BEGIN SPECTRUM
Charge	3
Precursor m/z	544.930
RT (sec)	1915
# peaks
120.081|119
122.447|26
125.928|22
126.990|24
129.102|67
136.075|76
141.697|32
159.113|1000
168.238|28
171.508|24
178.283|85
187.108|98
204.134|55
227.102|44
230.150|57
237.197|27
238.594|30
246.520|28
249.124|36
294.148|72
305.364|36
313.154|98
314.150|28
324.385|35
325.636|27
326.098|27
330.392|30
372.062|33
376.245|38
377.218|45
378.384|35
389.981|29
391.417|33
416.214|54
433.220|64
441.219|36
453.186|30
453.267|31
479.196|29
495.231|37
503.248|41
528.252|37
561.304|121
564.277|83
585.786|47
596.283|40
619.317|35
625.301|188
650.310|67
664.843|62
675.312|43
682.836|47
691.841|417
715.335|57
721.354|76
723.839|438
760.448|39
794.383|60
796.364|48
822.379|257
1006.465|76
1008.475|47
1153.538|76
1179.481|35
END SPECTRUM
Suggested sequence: not identified

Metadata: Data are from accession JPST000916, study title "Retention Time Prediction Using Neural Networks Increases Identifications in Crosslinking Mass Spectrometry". The sample originates from Escherichia coli. The study develops a neural network (xiRT) to predict chromatographic retention times of crosslinked peptides and uses them to rescore crosslink identifications. Data come from a DSS-crosslinked E. coli lysate separated by SEC, SCX, hSAX and reversed-phase chromatography, and from a crosslinked Fanconi anaemia monoubiquitin ligase complex separated by SCX and reversed phase. The sample: material: Fanconi anaemia monoubiquitin ligase complex; extract: SCX fractionation; fraction: SCX 16. The proteins were cleaved with trypsin. The spectra were recorded on Q Exactive.